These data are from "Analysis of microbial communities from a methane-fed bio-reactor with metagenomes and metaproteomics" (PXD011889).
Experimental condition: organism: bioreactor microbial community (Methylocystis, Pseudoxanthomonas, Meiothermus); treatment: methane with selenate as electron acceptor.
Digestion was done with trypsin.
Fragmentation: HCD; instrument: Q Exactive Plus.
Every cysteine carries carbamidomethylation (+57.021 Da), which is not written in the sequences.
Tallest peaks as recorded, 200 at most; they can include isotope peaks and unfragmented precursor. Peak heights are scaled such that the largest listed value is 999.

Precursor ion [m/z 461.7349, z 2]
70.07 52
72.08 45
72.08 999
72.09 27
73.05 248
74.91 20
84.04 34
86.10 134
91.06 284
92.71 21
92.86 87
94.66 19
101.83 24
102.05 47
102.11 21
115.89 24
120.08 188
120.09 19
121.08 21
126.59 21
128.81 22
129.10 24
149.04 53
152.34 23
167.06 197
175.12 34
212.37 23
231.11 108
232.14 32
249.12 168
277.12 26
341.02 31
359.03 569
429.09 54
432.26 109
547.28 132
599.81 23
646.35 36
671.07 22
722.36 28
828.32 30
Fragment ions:
mz,ion
175.12,y1 +R
232.14,y2 +G
432.26,y4 +SL
547.28,y5 +D
646.35,y6 +V
277.12,b2 +EF
102.05,a1
249.12,a2
72.08,immonium V
84.04,immonium E-H2O
86.10,immonium L/I
120.08,immonium F
121.08,immonium F 13C
Candidate peptides:
1. EFVDSLGR (probable)
Share of listed intensity explained: 48%
Backbone bonds with an ion: 5 of 7
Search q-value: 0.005
Neutral mass: 921.455 Da
Order not shown by the fragments: E1-F2, S5-L6